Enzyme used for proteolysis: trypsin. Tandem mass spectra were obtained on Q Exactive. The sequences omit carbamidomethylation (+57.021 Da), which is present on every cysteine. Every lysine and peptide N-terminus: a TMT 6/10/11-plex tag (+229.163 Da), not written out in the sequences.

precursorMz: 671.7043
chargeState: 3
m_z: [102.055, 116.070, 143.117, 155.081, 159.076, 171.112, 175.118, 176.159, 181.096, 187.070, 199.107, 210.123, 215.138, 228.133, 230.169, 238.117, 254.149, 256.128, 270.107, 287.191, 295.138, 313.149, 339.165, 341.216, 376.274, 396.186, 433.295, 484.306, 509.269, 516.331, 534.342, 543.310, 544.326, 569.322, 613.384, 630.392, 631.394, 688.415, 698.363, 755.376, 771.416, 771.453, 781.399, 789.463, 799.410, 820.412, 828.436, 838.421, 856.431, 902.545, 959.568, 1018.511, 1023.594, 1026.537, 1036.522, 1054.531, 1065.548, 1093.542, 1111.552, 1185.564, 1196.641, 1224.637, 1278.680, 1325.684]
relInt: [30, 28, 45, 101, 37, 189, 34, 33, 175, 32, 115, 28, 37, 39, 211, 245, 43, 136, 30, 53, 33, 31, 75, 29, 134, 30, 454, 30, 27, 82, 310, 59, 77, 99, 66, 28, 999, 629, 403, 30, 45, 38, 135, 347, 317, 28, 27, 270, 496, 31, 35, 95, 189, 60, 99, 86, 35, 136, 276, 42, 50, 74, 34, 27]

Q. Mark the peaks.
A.
  102.055 Imm-E
  143.117 int GL-CO
  155.081 int GP
  159.076 int TG
  171.112 int GL
  181.096 int PT-H2O
  187.070 int GE
  199.107 int PT
  215.138 int LT
  230.169 intact tag
  238.117 int TGP-H2O
  256.128 int TGP
  287.191 b(1)
  313.149 int GPTG
  376.274 y(1)
  433.295 y(2)
  484.306 a(3)
  516.331 y(3)-H2O
  534.342 y(3)
  569.322 b(4)
  613.384 y(4)-H2O
  631.394 y(4)
  688.415 y(5)
  698.363 b(5)
  771.416 a(6)
  771.453 y(6)-H2O
  781.399 b(6)-H2O
  789.463 y(6)
  799.410 b(6)
  828.436 a(7)
  838.421 b(7)-H2O
  856.431 b(7)
  902.545 y(7)
  959.568 y(8)
  1026.537 a(9)
  1036.522 b(9)-H2O
  1054.531 b(9)
  1093.542 b(10)-H2O
  1111.552 b(10)
  1196.641 a(11)
  1224.637 b(11)
  1325.684 b(12)

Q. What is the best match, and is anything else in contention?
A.
  GPQGETGPTGLTGPTGK | high

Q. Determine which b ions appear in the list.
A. b1, b4, b5, b6, b7, b9, b10, b11 and b12.

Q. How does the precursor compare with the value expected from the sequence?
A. Calculated m/z 671.7054 implies an error of -1.7 ppm.